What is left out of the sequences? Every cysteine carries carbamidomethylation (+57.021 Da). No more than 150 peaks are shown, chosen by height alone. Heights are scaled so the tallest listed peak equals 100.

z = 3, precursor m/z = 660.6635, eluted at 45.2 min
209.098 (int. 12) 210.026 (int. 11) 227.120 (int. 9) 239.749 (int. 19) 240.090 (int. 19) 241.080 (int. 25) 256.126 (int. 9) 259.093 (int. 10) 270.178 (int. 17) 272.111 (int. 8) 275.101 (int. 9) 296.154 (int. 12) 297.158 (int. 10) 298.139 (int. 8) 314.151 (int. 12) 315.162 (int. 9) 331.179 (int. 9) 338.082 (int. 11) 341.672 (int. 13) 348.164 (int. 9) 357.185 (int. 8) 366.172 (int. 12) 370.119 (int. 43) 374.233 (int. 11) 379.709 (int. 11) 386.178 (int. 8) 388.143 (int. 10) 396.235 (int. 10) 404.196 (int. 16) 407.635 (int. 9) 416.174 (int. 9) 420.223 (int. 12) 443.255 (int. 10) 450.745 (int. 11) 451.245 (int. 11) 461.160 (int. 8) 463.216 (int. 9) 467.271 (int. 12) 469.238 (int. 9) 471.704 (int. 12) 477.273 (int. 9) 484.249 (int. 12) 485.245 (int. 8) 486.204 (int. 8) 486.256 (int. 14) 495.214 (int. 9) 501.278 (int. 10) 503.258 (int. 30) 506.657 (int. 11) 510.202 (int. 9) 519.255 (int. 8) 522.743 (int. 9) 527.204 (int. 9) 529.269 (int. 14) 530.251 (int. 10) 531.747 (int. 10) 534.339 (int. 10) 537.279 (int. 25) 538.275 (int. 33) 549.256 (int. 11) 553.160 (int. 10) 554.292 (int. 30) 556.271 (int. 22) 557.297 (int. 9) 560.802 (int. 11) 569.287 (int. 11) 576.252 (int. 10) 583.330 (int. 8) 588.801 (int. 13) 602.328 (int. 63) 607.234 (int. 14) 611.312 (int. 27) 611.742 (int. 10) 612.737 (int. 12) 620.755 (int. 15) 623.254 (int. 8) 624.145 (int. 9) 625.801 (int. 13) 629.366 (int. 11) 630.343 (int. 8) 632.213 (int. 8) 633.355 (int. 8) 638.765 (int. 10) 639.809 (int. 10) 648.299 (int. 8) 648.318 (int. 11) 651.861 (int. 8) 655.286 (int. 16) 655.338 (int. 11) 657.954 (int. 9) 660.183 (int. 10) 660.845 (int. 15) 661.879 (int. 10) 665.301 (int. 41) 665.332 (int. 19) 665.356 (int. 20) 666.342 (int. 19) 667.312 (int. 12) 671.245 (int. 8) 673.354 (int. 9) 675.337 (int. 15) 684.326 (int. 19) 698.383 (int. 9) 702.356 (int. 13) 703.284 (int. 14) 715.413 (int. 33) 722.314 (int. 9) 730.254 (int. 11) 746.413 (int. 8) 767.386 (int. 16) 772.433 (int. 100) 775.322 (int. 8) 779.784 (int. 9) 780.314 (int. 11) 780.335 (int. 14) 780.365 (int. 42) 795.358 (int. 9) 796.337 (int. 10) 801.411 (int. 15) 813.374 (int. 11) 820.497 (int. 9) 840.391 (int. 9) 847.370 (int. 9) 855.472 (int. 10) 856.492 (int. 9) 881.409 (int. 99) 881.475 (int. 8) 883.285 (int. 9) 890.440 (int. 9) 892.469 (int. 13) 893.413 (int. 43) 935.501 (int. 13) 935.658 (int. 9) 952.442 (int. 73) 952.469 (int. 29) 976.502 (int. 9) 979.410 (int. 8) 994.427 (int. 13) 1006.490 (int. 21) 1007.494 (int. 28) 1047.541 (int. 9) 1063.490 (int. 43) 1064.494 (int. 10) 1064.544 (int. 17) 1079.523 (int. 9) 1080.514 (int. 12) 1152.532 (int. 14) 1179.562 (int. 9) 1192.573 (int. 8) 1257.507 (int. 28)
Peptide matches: {"QVSSVQATVQATDQYAQR": "90%"}
PTMs: none
Elemental formula: C82H134N26O31
Theoretical neutral mass: 1978.9708 Da
Bonds covered: 8 of 17
From protein: Activated leukocyte cell adhesion molecule a (alcama, A0A8C9ZL57)
Residues: 82-99
Observed mass: 1978.969 Da
Peak assignments: y4 at 537.28, y5 at 665.33, y6 at 780.37, y7 at 881.41, y8 at 952.44, y9 at 1080.51, y10 at 1179.56, b3 at 315.16, b8 at 801.41, y3-NH3 at 357.19, y5-NH3 at 648.32, y9-NH3 at 1063.49, y9-H2O++ at 531.75, b3-NH3 at 298.14, b5-NH3 at 484.25, b6-H2O at 611.31, int(QATD) at 416.17, y9-NH3 M+1 at 1064.49

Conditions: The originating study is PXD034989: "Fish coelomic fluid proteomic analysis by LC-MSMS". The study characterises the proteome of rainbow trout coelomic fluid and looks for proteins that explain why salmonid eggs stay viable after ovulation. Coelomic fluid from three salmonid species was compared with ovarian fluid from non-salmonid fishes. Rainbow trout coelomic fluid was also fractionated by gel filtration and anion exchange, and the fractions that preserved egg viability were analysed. The enzyme used for digestion was trypsin. MS/MS acquired on timsTOF Pro.